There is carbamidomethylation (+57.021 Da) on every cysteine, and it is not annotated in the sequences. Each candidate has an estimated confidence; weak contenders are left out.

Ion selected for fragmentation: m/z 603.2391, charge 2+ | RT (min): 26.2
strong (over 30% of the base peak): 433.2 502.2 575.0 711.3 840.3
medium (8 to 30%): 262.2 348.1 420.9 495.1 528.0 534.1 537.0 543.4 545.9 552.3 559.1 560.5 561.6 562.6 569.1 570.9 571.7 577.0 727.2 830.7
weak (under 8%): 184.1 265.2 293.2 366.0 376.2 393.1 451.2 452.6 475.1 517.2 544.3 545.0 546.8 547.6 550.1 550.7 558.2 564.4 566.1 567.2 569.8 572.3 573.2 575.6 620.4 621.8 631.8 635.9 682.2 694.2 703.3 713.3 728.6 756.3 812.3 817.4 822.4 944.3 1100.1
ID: DSYES(fo)YGNSR, fairly confident
Molecular formula: C49H68N14O22; Measured neutral mass: 1204.464 Da
Assignments: 262.2: y2 | 348.1: b3-H2O | 366.0: b3 | 376.2: y3 | 420.9: y7^2+ | 433.2: y4 | 495.1: b4 | 502.2: y8^2+ | 545.9: y9^2+ | 711.3: y6 | 812.3: b7-H2O | 822.4: y7-H2O | 840.3: y7 | 944.3: b8

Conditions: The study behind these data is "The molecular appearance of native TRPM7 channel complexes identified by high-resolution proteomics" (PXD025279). Protease for the digest: trypsin. Mass spectrometer used: LTQ Orbitrap Elite. Fragments were measured at unit resolution, so match them within 0.5 m/z.